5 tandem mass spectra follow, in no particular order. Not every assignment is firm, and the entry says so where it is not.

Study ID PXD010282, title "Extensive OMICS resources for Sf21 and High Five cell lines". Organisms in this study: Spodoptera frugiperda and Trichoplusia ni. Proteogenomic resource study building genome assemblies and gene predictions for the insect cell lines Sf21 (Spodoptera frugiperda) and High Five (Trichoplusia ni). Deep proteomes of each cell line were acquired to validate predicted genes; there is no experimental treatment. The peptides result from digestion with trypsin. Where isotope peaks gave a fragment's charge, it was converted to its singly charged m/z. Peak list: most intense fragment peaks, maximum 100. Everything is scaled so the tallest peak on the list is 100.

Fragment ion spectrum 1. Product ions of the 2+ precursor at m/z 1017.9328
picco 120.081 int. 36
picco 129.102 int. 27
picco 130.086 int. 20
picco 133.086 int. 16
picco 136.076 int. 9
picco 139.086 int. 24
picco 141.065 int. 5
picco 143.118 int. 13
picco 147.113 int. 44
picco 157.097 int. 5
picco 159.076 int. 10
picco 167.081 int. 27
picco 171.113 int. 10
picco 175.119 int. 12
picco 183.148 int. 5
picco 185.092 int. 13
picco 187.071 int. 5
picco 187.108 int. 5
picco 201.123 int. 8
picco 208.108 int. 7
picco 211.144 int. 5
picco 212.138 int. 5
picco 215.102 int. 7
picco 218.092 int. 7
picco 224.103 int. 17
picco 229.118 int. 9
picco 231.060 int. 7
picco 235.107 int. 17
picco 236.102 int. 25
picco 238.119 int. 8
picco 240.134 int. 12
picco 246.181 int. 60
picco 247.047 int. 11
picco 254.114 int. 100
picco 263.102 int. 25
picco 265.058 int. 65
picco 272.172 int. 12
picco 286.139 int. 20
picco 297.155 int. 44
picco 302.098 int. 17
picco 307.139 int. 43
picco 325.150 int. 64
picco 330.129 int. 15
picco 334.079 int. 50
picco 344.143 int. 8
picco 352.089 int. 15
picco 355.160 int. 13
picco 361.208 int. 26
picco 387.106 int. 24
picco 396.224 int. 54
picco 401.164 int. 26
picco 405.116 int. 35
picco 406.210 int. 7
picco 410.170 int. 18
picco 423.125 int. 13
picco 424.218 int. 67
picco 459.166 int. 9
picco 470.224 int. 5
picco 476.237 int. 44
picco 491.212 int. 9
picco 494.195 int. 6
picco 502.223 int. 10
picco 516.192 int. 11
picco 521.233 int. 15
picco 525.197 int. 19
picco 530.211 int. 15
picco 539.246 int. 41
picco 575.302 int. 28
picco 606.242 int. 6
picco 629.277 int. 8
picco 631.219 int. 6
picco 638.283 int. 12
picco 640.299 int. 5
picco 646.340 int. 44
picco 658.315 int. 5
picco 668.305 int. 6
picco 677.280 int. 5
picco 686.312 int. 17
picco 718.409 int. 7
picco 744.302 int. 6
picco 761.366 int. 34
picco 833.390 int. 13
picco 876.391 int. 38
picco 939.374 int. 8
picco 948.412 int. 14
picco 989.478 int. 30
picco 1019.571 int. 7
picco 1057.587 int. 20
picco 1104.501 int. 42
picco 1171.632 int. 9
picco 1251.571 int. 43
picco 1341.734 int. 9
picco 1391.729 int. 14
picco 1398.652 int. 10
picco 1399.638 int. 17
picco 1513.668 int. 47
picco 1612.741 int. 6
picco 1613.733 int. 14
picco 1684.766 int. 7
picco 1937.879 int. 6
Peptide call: S[+79.9663]PSAVDFFDIDDAVDDVK (good)
Modified residues: phosphorylation on S1
Labelled peaks: imm. F 120.081 | y_1-H2O 129.102 | y_1-NH3 130.086 | int. SA-H2O 141.065 | int. AV-CO 143.118 | y_1 147.113 | int. PS-CO 157.097 | int. SA 159.076 | b_2-H3PO4 167.081 | int. AV 171.113 | int. PS 185.092 | int. DA 187.071 | int. VD-CO 187.108 | int. DI-CO 201.123 | int. VD 215.102 | int. DI 229.118 | int. DD 231.060 | int. DF-CO 235.107 | y_2 246.181 | b_2-H2O 247.047 | b_3-H3PO4 254.114 | int. DF 263.102 | b_2 265.058 | int. AVD 286.139 | int. DDA 302.098 | b_4-H3PO4 325.150 | int. VDD 330.129 | b_3-H2O 334.079 | int. DID 344.143 | b_3 352.089 | y_3 361.208 | int. DDAV 401.164 | b_4-H2O 405.116 | int. DFF 410.170 | b_4 423.125 | b_5-H3PO4 424.218 | int. PSAVD 470.224 | y_4 476.237 | int. FDID 491.212 | int. DFFD 525.197 | b_6-H3PO4 539.246 | y_5 575.302 | y_6 646.340 | b_7-H3PO4 686.312 | y_7 761.366 | y_8 876.391 | b_9-H3PO4 948.412 | y_9 989.478 | y_10 1104.501 | y_11 1251.571 | y_12 1398.652 | y_13 1513.668 | y_14 1612.741

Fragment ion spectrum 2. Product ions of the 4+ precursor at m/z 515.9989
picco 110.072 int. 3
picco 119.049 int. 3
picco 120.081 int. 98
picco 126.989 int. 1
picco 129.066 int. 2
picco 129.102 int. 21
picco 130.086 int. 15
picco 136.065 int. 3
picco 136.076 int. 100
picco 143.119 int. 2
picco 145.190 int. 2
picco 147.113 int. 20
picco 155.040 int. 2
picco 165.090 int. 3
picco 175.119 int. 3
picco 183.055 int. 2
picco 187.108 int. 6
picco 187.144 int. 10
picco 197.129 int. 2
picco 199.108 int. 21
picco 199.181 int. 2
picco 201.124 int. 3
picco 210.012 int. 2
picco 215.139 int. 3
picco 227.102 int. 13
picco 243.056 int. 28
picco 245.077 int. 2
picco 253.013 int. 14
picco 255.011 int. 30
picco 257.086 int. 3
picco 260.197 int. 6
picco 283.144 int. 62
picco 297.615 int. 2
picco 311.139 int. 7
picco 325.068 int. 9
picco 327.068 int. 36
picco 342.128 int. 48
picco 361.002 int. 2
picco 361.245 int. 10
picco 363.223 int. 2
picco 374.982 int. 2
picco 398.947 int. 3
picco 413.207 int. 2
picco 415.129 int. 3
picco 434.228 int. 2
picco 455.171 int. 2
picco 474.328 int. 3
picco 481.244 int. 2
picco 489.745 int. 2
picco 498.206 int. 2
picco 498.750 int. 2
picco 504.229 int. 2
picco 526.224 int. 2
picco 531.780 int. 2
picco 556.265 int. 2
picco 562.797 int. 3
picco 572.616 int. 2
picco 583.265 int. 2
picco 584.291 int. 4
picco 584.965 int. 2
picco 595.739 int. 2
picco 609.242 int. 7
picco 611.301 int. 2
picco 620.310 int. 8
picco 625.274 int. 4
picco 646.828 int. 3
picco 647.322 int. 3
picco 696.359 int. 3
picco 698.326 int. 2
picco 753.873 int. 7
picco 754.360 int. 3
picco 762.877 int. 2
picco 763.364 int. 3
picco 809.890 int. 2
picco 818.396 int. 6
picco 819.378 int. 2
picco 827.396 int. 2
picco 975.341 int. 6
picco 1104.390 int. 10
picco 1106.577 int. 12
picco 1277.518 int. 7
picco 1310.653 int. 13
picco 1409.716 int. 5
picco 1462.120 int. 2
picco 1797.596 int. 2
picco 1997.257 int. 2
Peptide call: FYPEDVADELIQEITLK and a calcium ion in place of two protons (+37.947 Da), position not fixed by the fragments (good)
Labelled peaks: imm. F 120.081 | y_1-H2O 129.102 | y_1-NH3 130.086 | imm. Y 136.076 | y_1 147.113 | int. IT-CO 187.144 | int. IT-H2O 197.129 | int. PE-CO 199.108 | int. IT 215.139 | int. PE 227.102 | int. ED 245.077 | y_2 260.197 | a_2 283.144 | b_2 311.139 | int. PED 342.128 | y_3 361.245 | y_4 474.328 | y_9++ 562.797 | y_10-H2O++ 611.301 | y_10++ 620.310 | y_11-H2O++ 646.828 | y_11-NH3++ 647.322 | y_12-H2O++ 696.359 | y_13-H2O++ 753.873 | y_13-NH3++ 754.360 | y_13++ 762.877 | y_14-H2O++ 818.396 | y_14++ 827.396 | b_9 1104.390 | y_9-H2O 1106.577 | y_11 1310.653 | y_12 1409.716

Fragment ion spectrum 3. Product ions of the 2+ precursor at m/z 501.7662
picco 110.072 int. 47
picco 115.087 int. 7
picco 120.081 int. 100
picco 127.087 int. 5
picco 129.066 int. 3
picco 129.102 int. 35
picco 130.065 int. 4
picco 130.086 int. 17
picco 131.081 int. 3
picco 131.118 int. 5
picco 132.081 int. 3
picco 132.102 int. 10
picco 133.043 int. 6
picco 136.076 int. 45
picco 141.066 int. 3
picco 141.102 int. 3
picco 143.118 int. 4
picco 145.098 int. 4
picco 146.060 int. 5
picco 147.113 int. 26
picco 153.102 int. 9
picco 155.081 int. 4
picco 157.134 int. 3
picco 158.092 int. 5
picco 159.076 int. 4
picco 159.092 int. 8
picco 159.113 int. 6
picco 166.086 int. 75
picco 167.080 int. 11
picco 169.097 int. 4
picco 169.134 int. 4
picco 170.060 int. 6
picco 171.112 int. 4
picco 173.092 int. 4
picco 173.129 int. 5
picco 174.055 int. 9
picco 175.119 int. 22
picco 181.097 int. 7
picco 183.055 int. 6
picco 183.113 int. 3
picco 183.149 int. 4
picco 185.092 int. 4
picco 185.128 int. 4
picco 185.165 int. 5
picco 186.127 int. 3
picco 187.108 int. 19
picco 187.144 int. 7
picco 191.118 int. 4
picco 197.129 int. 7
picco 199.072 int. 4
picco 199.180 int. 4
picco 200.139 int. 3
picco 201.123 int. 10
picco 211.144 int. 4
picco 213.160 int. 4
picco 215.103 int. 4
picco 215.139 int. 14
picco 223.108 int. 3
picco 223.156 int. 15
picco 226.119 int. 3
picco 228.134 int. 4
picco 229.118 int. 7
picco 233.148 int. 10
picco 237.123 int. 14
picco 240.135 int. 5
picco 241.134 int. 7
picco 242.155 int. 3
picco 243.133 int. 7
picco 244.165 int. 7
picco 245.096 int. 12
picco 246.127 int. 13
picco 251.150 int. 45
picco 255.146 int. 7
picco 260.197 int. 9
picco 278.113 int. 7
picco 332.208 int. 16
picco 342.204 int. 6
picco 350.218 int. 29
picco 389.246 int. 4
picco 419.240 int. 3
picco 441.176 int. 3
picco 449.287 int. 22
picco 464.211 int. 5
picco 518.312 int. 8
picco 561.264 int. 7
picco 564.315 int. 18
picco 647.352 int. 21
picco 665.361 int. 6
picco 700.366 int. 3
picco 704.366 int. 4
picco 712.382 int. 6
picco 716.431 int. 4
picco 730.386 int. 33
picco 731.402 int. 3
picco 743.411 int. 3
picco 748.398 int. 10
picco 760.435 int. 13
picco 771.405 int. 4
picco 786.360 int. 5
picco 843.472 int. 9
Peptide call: HLVVDTTAF (firm)
Modified residues: none; Specificity: one end was not made by the enzyme
Labelled peaks: imm. H 110.072 | imm. F 120.081 | y_1 166.086 | a_2 223.156 | y_2 237.123 | b_2 251.150 | b_3-H2O 332.208 | b_3 350.218 | b_4 449.287 | b_5 564.315 | b_6-H2O 647.352 | b_6 665.361 | b_7-H2O 748.398

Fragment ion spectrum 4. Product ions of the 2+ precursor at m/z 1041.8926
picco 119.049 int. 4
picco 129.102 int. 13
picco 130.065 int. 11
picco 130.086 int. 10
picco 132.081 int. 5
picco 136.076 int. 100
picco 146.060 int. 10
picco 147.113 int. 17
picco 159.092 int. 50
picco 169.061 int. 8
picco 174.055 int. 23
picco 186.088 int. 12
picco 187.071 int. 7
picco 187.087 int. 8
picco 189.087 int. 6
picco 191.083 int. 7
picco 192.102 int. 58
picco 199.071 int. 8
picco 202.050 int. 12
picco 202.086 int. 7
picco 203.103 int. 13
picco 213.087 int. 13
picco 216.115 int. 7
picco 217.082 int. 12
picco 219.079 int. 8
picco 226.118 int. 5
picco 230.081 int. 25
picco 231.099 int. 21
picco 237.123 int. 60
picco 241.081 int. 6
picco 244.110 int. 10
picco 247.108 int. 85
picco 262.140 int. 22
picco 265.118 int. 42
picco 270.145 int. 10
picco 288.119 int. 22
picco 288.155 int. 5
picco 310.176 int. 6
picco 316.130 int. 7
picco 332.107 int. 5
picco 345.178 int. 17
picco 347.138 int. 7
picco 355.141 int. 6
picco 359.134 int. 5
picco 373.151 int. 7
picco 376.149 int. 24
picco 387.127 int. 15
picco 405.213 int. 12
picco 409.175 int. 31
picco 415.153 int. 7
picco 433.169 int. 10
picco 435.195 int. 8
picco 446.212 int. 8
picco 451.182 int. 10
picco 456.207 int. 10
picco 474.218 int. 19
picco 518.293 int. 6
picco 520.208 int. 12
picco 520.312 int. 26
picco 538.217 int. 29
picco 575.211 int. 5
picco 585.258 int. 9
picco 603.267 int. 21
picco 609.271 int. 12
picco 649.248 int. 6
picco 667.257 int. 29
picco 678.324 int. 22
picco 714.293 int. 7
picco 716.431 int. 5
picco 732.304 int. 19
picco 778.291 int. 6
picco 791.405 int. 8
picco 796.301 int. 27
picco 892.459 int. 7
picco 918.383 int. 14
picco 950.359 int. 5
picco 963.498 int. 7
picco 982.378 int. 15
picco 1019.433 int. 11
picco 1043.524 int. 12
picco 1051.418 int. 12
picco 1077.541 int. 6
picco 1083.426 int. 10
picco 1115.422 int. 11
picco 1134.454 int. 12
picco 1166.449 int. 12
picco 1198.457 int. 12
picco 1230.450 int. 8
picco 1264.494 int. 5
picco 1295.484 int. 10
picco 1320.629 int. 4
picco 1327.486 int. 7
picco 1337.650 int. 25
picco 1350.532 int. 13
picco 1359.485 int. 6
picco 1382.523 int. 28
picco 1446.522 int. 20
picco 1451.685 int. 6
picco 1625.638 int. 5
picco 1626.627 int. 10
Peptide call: YTEGWSEDTW[+31.9898]EEEM[+15.9949]DK (tentative)
Labelled peaks: y_1-H2O 129.102 | y_1-NH3 130.086 | imm. Y 136.076 | y_1 147.113 | imm. W 159.092 | int. EG-H2O 169.061 | int. EG 187.071 | int. SE-CO 189.087 | int. SE-H2O 199.071 | int. TE-CO 203.103 | int. TE-H2O 213.087 | int. GW-CO 216.115 | int. SE 217.082 | int. TE 231.099 | a_2 237.123 | int. GW 244.110 | b_2-H2O 247.108 | y_2 262.140 | b_2 265.118 | int. TEG 288.119 | int. SED 332.107 | y_3-CH4SO 345.178 | int. EGW-H2O 355.141 | int. EGW 373.151 | b_3-H2O 376.149 | y_3 409.175 | b_4-H2O 433.169 | b_4 451.182 | y_4-CH4SO 474.218 | y_4-H2O 520.208 | y_4 538.217 | y_5-H2O 649.248 | y_5 667.257 | y_6-CH4SO 732.304 | y_6-H2O 778.291 | y_6 796.301 | b_8-H2O 950.359 | y_8-CH4SO 1051.418 | y_8 1115.422 | y_9-CH4SO 1166.449 | y_9 1230.450 | y_10-CH4SO 1295.484 | y_10 1359.485 | y_11-CH4SO 1382.523 | y_11 1446.522

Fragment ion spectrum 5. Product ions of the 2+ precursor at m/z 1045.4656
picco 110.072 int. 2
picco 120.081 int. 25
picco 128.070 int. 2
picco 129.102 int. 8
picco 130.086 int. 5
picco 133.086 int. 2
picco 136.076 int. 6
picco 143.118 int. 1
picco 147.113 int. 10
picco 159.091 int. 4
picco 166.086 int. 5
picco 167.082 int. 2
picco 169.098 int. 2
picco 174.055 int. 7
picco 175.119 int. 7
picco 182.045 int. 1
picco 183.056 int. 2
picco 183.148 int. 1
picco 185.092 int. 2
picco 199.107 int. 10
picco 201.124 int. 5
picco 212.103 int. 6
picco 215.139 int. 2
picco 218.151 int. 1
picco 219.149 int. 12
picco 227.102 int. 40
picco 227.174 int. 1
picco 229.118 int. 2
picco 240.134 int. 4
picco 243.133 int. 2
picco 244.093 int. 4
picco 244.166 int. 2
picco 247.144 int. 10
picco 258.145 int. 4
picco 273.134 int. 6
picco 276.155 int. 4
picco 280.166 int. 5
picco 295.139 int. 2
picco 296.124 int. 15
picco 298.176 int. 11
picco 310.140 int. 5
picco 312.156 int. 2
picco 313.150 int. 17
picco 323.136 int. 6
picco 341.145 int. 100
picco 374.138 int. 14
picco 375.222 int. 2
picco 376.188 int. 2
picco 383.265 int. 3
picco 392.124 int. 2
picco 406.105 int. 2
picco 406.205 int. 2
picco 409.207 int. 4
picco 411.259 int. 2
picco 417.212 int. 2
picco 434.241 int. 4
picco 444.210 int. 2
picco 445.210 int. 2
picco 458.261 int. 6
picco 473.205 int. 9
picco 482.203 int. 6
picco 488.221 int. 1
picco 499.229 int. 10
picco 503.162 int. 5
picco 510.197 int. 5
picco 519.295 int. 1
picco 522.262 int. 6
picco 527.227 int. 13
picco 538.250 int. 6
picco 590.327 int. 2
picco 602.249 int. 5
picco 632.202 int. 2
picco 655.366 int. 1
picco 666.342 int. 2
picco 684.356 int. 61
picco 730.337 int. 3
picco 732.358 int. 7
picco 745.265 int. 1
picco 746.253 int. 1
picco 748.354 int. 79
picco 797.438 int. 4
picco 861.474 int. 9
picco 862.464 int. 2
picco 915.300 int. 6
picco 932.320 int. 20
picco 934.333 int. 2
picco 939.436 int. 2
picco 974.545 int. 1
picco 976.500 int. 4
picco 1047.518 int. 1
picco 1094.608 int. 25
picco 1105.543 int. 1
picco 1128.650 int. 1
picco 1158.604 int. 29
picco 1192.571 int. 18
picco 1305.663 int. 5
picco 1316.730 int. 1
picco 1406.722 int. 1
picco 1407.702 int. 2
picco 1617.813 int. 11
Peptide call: C[+39.9949]DFPENWPSLIPEM[+15.9949]VEK (fair)
Labelled peaks: imm. F 120.081 | y_1-H2O 129.102 | y_1-NH3 130.086 | y_1 147.113 | imm. W 159.091 | y_2-H2O 258.145 | y_2 276.155 | int. PSL-H2O 280.166 | int. PSL 298.176 | int. PEN-H2O 323.136 | int. PEN 341.145 | int. PEM[+15.9949] 374.138 | y_3 375.222 | b_3 406.105 | int. PSLI 411.259 | y_4-CH4SO 458.261 | int. PEM[+15.9949]V 473.205 | b_4 503.162 | y_4 522.262 | int. PENW 527.227 | int. PEM[+15.9949]VE 602.249 | b_5 632.202 | y_6-CH4SO 684.356 | y_6-H2O 730.337 | b_6 746.253 | y_6 748.354 | y_7-CH4SO 797.438 | b_7-NH3 915.300 | b_7 932.320 | y_10-CH4SO 1094.608 | y_10 1158.604